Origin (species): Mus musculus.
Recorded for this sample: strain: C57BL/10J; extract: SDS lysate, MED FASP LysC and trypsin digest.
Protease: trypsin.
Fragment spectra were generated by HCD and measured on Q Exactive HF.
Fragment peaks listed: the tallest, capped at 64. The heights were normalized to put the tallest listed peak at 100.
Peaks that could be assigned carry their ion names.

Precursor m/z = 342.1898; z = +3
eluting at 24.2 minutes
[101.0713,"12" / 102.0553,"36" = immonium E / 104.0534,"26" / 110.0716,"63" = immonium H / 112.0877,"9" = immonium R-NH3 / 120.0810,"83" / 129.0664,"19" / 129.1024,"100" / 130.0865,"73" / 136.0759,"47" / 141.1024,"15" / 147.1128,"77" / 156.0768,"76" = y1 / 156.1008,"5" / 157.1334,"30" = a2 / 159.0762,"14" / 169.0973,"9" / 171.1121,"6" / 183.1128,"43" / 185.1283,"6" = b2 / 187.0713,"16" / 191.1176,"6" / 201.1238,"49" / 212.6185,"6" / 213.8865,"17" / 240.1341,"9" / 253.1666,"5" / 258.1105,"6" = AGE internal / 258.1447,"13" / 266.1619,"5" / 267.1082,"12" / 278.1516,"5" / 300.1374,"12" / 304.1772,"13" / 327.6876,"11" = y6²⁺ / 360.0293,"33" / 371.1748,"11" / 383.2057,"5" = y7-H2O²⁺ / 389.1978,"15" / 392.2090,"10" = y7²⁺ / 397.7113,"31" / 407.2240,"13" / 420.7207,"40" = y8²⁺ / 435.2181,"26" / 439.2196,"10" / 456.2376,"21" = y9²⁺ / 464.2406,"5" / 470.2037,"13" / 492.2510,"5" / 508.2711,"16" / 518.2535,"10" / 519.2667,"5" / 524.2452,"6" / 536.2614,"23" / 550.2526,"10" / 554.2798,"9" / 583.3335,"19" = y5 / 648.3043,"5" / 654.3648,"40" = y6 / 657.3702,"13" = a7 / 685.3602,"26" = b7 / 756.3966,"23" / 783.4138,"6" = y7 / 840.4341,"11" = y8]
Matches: {"IAGEASRLAH": "confident"}
PTMs: none
Theoretical neutral mass: 1023.5461 Da
Error: +1.4 ppm
Matched intensity: 31%
Backbone bonds with an ion: 7 of 9
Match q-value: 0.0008
Peptide ends: one end was not made by the enzyme
Residues the ladder does not order: S6-R7, L8-A9